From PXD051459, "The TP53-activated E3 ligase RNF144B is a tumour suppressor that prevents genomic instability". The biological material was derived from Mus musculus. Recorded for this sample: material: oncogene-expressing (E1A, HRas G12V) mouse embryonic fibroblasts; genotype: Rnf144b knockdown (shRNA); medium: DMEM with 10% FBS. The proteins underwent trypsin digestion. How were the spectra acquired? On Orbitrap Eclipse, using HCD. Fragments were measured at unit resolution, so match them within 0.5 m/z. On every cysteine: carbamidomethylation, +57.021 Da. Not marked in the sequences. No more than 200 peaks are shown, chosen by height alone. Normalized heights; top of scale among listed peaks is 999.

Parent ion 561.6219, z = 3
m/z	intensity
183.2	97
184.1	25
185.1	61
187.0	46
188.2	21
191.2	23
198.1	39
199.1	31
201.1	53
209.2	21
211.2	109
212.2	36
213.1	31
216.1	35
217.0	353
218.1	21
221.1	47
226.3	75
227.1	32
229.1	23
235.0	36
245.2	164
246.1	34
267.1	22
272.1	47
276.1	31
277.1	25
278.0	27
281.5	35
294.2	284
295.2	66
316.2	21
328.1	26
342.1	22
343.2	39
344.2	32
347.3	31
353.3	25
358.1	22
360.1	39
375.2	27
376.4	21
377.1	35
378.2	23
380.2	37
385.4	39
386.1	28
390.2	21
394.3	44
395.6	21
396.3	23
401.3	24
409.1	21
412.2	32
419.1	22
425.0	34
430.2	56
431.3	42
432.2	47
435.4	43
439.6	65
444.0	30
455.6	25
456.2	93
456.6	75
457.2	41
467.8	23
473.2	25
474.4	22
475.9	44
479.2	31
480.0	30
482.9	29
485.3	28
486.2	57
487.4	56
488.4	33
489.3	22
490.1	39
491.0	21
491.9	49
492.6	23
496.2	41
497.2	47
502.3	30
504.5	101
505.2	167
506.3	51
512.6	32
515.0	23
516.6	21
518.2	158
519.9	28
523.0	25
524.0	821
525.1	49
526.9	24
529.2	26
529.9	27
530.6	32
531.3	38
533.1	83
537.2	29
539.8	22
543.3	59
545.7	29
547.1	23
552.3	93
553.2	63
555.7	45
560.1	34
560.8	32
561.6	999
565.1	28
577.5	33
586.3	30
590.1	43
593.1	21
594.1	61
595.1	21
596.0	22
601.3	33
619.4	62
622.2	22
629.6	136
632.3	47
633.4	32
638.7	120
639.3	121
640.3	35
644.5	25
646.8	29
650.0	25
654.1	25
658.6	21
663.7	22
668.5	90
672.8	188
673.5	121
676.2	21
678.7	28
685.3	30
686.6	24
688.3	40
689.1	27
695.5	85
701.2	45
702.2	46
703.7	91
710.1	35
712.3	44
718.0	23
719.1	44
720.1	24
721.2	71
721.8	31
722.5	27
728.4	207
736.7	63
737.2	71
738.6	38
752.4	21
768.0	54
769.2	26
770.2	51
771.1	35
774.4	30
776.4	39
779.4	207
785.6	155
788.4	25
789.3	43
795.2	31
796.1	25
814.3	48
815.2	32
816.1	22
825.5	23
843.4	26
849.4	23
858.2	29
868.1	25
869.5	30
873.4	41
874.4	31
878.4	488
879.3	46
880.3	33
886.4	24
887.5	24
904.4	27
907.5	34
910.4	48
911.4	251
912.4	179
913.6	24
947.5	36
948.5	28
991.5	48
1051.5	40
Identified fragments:
294.2 → y2
721.2 → y6
629.6 → y11(2+)
672.8 → y12(2+)
737.2 → y13(2+)
785.6 → y14(2+)
524.0 → y14(3+)
211.2 → b2
695.5 → b13(2+)
183.2 → a2
Assignment: LPQSALNTHQSPDFK
Match confidence: very high, 99%
Modifications: none
Chemical formula: C74H115N21O24
Error: +0.9 ppm
Taxon: Mus musculus
Precursor neutral mass: 1681.844 Da
Order not shown by the fragments: A5-H9, Q10-D13, F14-K15